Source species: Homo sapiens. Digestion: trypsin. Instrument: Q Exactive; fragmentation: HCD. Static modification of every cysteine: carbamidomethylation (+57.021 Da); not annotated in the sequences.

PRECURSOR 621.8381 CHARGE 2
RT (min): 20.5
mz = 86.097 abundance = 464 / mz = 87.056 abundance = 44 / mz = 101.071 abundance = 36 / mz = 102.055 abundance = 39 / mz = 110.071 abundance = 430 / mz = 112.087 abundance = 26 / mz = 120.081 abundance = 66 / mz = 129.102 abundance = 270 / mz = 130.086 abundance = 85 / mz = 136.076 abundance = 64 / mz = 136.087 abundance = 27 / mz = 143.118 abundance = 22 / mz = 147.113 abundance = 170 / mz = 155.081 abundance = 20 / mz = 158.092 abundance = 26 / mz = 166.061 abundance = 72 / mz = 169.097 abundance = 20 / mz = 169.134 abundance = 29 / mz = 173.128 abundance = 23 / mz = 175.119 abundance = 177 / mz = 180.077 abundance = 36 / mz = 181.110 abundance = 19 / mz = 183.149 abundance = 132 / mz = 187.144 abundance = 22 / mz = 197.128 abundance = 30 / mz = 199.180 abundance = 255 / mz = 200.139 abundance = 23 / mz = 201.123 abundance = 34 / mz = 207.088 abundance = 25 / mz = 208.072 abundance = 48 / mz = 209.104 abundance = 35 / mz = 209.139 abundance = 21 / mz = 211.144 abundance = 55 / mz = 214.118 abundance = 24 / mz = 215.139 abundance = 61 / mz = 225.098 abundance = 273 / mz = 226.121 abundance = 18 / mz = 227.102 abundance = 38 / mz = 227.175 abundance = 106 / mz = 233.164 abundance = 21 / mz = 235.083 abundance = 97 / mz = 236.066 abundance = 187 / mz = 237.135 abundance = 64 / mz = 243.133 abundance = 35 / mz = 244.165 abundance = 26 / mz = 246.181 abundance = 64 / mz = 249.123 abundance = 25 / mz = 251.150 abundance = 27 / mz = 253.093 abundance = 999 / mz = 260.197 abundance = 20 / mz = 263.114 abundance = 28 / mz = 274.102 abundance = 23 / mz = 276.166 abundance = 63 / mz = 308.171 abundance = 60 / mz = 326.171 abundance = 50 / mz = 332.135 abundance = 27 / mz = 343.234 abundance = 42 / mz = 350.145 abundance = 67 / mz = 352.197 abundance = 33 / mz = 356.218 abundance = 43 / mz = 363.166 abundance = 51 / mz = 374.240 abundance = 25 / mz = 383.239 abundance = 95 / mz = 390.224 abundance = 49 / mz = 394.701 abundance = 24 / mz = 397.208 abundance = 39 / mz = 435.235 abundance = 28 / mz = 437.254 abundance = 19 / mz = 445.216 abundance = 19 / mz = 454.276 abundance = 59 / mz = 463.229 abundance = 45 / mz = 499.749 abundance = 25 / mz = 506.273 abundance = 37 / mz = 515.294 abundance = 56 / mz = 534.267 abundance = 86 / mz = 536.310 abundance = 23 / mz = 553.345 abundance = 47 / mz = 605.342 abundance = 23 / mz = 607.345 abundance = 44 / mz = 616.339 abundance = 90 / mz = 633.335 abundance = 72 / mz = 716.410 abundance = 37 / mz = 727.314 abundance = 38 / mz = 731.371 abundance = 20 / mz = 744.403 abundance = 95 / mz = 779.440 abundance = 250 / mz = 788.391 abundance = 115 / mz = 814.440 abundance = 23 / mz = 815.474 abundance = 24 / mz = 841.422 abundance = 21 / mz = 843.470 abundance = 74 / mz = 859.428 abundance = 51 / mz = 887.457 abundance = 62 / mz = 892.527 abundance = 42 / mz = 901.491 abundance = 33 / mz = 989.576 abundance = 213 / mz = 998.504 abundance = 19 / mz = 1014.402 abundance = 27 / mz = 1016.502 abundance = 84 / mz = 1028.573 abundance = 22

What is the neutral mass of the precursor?
Neutral mass: 1241.662 Da; formula: (m/z − 1.00728) × 2.

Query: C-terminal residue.
Arginine, written R.

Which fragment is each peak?
86.097 imm L/I; 199.180 a_2; 175.119 y_1; 788.391 y_7; 227.175 b_2; 616.339 y_5; 1016.502 y_9; 887.457 y_8; 515.294 y_4; 356.218 b_3; 102.055 imm E; 112.087 imm R-NH3; 158.092 y_1-NH3; 499.749 y_9-H2O^2; 394.701 y_7^2; 274.102 int GDT; 731.371 y_6

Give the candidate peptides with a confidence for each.
IIEVGDTPKDR (fairly high)
Likely interfering peptide: DHPLPEVAHVK [z=2] - 147.113 y_1; 246.181 y_2; 253.093 b_2; 350.145 b_3; 383.239 y_3; 454.276 y_4; 463.229 b_4; 553.345 y_5; 779.440 y_7; 859.428 b_8; 892.527 y_8; 989.576 y_9